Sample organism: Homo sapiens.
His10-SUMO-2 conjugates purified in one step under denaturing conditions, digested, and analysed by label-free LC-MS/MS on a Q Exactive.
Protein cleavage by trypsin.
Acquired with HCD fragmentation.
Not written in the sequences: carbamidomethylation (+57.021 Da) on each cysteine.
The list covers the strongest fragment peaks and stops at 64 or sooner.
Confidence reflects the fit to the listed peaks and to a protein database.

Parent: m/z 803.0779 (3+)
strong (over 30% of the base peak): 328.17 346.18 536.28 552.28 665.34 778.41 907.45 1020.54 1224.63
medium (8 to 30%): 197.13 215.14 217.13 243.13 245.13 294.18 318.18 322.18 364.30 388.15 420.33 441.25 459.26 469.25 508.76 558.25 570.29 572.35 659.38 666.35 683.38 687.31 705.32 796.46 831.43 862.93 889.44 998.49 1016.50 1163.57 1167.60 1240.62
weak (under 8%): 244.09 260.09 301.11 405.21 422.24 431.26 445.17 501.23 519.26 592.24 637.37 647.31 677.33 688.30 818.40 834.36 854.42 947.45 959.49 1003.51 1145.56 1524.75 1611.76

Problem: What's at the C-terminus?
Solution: Residue: lysine (K).

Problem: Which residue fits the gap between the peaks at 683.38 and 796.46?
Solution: The separation is 113.08, consistent with leucine or isoleucine (L/I) at residue mass 113.08.

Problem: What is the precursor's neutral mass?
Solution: 2406.212 Da, which is the difference m/z − 1.00728 multiplied by 3.

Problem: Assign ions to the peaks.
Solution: {"a2": 197.13, "internal-TI": 215.14, "internal-PF-CO": 217.13, "internal-LE": 243.13, "internal-DQ": 244.09, "internal-PF": 245.13, "internal-SGD": 260.09, "y2": 294.18, "internal-GDQ": 301.11, "internal-GFL": 318.18, "b3": 322.18, "internal-PFT-H2O": 328.17, "internal-PFT": 346.18, "internal-SGDQ": 388.15, "y3-NH3": 405.21, "y3": 422.24, "a4": 441.25, "internal-IPFT": 459.26, "b4": 469.25, "y4": 536.28, "b5-H2O": 552.28, "b5": 570.29, "internal-PFTIL": 572.35, "y5-H2O": 647.31, "internal-PFTILS": 659.38, "b6-NH3": 666.35, "b6": 683.38, "y6": 778.41, "b7": 796.46, "y15-NH3++": 854.42, "y15++": 862.93, "y7-H2O": 889.44, "y7": 907.45, "y8-NH3": 1003.51, "y8": 1020.54, "y9": 1167.60, "y10": 1224.63, "b12": 1240.62, "y14": 1611.76}

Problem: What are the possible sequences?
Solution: [-17.0265]-QIPFTILSGDQGFLELENQFK (high, 99%)

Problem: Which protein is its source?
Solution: E3 SUMO-protein ligase ZNF451 (ZNF451, Q9Y4E5), residues 972 to 992.

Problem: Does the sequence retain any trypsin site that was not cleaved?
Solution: Missed sites: 0.

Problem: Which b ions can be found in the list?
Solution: b3, b4, b5, b6, b7 and b12.

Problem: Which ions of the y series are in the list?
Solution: y2, y3, y4, y6, y7, y8, y9, y10, y14 and y15.